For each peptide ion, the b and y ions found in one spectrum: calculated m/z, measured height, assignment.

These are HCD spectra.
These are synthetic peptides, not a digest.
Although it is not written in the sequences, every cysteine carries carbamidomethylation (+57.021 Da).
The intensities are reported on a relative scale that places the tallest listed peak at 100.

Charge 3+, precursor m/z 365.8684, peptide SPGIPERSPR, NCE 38
175.119	13	y1+
185.092	7	b2+
242.114	3	b3+
258.156	14	y4++
272.172	7	y2+
322.677	2	y5++
359.204	9	y3+
371.204	68	y6++
427.746	12	y7++
456.257	100	y8++
461.243	1	b9++
504.783	9	y9++
515.305	1	y4+
737.394	1	b7+
741.400	9	y6+

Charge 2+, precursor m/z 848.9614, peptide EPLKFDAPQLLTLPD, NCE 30
227.103	2	b2+
231.098	100	y2+
340.187	1	b3+
344.182	12	y3+
449.737	1	b8++
468.282	2	b4+
513.766	8	b9++
558.313	1	y5+
570.308	14	b10++
615.350	2	b5+
626.850	3	b11++
677.374	4	b12++
730.377	2	b6+
801.414	8	b7+
1026.526	8	b9+
1139.609	6	b10+
1252.694	4	b11+
1353.741	3	b12+
1466.825	8	b13+

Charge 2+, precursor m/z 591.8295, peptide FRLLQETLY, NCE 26
182.081	76	y1+
295.165	35	y2+
304.177	4	b2+
329.705	3	b5++
394.227	7	b6++
396.213	3	y3+
417.261	3	b3+
444.751	45	b7++
501.293	10	b8++
525.255	3	y4+
530.345	12	b4+
653.314	3	y5+
658.404	22	b5+
787.446	31	b6+
888.494	98	b7+
1001.578	100	b8+

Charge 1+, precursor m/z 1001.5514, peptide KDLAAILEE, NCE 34
148.060	1	y1+
244.129	39	b2+
277.103	4	y2+
357.213	38	b3+
390.187	5	y3+
428.250	38	b4+
499.287	88	b5+
503.271	2	y4+
612.372	100	b6+
725.456	31	b7+
854.498	14	b8+

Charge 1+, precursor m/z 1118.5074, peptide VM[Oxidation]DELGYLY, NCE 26
182.081	1	y1+
247.111	18	b2+
295.165	4	y2+
362.138	19	b3+
458.229	2	y3+
491.181	55	b4+
515.250	1	y4+
604.265	45	b5+
628.334	12	y5+
661.286	36	b6+
757.377	2	y6+
824.349	100	b7+
872.404	2	y7+
937.434	61	b8+
1019.439	1	y8+